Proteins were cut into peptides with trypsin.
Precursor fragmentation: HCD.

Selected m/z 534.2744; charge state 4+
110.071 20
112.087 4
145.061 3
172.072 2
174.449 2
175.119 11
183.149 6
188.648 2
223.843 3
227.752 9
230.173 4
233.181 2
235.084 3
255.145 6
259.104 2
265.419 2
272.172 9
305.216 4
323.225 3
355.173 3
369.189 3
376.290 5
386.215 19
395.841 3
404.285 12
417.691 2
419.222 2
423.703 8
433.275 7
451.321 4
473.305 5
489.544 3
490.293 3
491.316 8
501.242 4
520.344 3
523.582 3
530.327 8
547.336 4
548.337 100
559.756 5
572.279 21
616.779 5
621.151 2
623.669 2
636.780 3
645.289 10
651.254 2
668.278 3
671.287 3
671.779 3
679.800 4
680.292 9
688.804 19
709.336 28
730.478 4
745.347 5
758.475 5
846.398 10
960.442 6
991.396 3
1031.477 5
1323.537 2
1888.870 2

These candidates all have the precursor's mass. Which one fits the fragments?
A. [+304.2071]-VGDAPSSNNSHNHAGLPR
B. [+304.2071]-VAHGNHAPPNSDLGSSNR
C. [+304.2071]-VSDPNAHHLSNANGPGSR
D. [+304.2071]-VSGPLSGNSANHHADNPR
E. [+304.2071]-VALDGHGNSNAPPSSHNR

The answer is D, [+304.2071]-VSGPLSGNSANHHADNPR. Per candidate, the matched b and y ions number 3 for A, 3 for B, 3 for C, 20 for D and 2 for E.

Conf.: very high
Explained peaks:
548.337,b3
709.336,y6
572.279,y5
110.071,immonium H
688.804,y13(2+)
386.215,y3
404.285,b1
175.119,y1
846.398,y7
645.289,y12(2+)
680.292,y13-NH3(2+)
272.172,y2
491.316,b2
530.327,b3-H2O
423.703,y7(2+)
255.145,y2-NH3
960.442,y8
473.305,b2-H2O
616.779,y11(2+)
758.475,b5
559.756,y10(2+)
376.290,a1
1031.477,y9
745.347,y14(2+)
112.087,immonium R-NH3
730.478,a5
679.800,y13-H2O(2+)
305.216,whole tag
501.242,y4
355.173,y6(2+)
369.189,y3-NH3
636.780,y12-NH3(2+)
520.344,a3
145.061,int SG
172.072,int GN
259.104,int SGN